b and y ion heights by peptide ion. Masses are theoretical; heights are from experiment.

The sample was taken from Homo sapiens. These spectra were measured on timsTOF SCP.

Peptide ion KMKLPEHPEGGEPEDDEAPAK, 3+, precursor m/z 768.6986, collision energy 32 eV
315.2027 ... 1.000 = y3
388.2377 ... 0.264 = b3
486.2195 ... 0.854 = y9++
501.3217 ... 0.573 = b4
515.2824 ... 0.607 = y5
667.3321 ... 0.343 = b12++
715.8585 ... 0.826 = b13++
720.8099 ... 0.888 = y14++
745.3363 ... 0.124 = y7
864.4760 ... 0.124 = b7
902.3870 ... 0.371 = y17++
971.4316 ... 0.051 = y9
1022.9766 ... 0.635 = y19++
1088.4968 ... 0.540 = y20++
1343.5597 ... 0.141 = y13

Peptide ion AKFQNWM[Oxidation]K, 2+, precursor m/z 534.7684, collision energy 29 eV
347.2078 ... 0.093 = b3
475.2664 ... 0.319 = b4
480.2275 ... 0.542 = y3
589.3093 ... 0.417 = b5
594.2704 ... 0.444 = y4
722.3290 ... 0.361 = y5
775.3886 ... 1.000 = b6
869.3975 ... 0.759 = y6

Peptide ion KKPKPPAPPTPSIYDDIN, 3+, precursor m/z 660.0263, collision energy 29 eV
476.1987 ... 0.312 = y4
482.3449 ... 0.232 = b4
521.8240 ... 0.494 = b10++
579.3977 ... 0.245 = b5
613.8664 ... 1.000 = b12++
670.4084 ... 0.557 = b13++
747.4875 ... 0.502 = b7
751.9401 ... 0.228 = b14++
752.3461 ... 0.380 = y6
866.9670 ... 0.165 = b16++
923.5091 ... 0.553 = b17++
925.4883 ... 0.287 = y17++
1042.6407 ... 0.160 = b10

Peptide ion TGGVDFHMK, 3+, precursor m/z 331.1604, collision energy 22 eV
281.6440 ... 0.576 = y4++
388.6916 ... 1.000 = y6++
415.2122 ... 0.958 = y3
562.2806 ... 0.430 = y4
677.3076 ... 0.849 = y5
845.3610 ... 0.055 = b8

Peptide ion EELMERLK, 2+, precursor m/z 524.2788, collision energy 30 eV
259.0925 ... 0.337 = b2
372.1765 ... 1.000 = b3
416.2980 ... 0.460 = y3
545.3406 ... 0.502 = y4
676.3810 ... 0.438 = y5
788.3607 ... 0.364 = b6
789.4651 ... 0.487 = y6

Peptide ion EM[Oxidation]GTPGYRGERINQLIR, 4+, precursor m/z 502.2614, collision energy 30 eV
288.2030 ... 0.146 = y2
401.2871 ... 0.368 = y3
456.7905 ... 0.986 = y7++
521.3118 ... 0.542 = y8++
529.3456 ... 0.444 = y4
549.8226 ... 0.750 = y9++
643.3886 ... 0.340 = y5
756.4727 ... 0.458 = y6
786.4419 ... 1.000 = y13++

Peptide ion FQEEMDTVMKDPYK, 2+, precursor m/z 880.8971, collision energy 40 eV
276.1343 ... 1.000 = b2
405.1768 ... 0.609 = b3
407.2289 ... 0.428 = y3
522.2559 ... 0.466 = y4
534.2195 ... 0.962 = b4
650.3508 ... 0.902 = y5
665.2599 ... 0.692 = b5
780.2869 ... 0.684 = b6
781.3913 ... 0.481 = y6

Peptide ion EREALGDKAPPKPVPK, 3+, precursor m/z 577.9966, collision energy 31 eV
244.1656 ... 0.393 = y2
286.1510 ... 0.169 = b2
381.7473 ... 0.556 = y7++
417.2658 ... 0.528 = y8++
440.2867 ... 0.551 = y4
450.2327 ... 1.000 = b8++
481.3133 ... 0.910 = y9++
485.7513 ... 0.966 = b9++
486.2307 ... 0.551 = b4
534.2776 ... 0.680 = b10++
568.3817 ... 0.393 = y5
582.8040 ... 0.652 = b11++
599.3148 ... 0.494 = b5
646.8515 ... 0.517 = b12++
656.3362 ... 0.382 = b6
665.4344 ... 0.686 = y6
744.9121 ... 0.736 = b14++
762.4872 ... 0.814 = y7
771.3632 ... 0.303 = b7
793.4385 ... 0.540 = b15++
833.5244 ... 0.118 = y8
899.4581 ... 0.185 = b8
970.4952 ... 0.540 = b9
1067.5480 ... 0.405 = b10

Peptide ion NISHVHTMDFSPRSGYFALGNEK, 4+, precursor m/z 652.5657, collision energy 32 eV
390.1983 ... 0.403 = y3
447.2198 ... 0.636 = y4
543.2667 ... 0.465 = y10++
551.2936 ... 0.411 = b5
631.3409 ... 0.364 = y6
635.2877 ... 0.395 = b11++
669.8437 ... 0.954 = y12++
688.3525 ... 0.488 = b6
713.3597 ... 0.574 = y13++
786.8939 ... 1.000 = y14++
833.8914 ... 0.535 = b15++
844.4073 ... 0.287 = y15++
920.4407 ... 0.279 = b8
941.4727 ... 0.884 = y8
960.4515 ... 0.636 = y17++
1078.5151 ... 0.752 = y19++

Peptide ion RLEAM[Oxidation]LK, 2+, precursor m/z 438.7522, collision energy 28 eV
260.1969 ... 0.286 = y2
399.2350 ... 0.311 = b3
470.2722 ... 1.000 = b4
478.2694 ... 0.370 = y4
607.3120 ... 0.253 = y5
617.3076 ... 0.245 = b5
720.3961 ... 0.231 = y6
730.3916 ... 0.322 = b6